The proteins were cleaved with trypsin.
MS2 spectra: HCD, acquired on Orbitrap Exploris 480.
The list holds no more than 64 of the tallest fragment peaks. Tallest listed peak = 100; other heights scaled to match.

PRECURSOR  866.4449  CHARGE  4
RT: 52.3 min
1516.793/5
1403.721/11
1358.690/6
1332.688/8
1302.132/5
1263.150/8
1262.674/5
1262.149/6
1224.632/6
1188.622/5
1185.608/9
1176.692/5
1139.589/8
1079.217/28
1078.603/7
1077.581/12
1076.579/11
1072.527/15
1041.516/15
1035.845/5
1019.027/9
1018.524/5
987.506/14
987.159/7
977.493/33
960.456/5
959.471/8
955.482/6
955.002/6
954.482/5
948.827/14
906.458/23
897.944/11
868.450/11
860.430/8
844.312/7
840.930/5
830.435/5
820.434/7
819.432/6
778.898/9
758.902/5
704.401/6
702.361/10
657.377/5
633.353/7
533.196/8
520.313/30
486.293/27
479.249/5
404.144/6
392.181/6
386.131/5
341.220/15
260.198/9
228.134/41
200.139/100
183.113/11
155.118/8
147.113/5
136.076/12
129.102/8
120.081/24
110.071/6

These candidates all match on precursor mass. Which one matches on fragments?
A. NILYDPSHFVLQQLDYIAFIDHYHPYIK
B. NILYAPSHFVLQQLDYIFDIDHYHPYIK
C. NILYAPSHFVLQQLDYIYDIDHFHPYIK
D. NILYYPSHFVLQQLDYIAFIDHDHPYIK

A, namely NILYDPSHFVLQQLDYIAFIDHYHPYIK.

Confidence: confident
Marked peaks: 200.139 a2+, 228.134 b2+, 520.313 y4+, 1079.217 y26+++, 120.081 Imm-F, 1041.516 y25+++, 341.220 b3+, 1072.527 y8+, 948.827 y23+++, 136.076 Imm-Y, 1403.721 y11+, 897.944 y14++, 702.361 y11++, 1019.027 y16++ M+1, 1185.608 y9+, 260.198 y2+, 129.102 y1-H2O+, 1332.688 y10+, 1139.589 b19++, 987.159 y24+++, 820.434 y6+, 392.181 internal LYD, 1262.149 y20++, 110.071 Imm-H, 657.377 y5+, 1018.524 y16++, 1188.622 y19++, 954.482 y15++, 758.902 y12++, 147.113 y1+, 1516.793 y12+, 479.249 y7++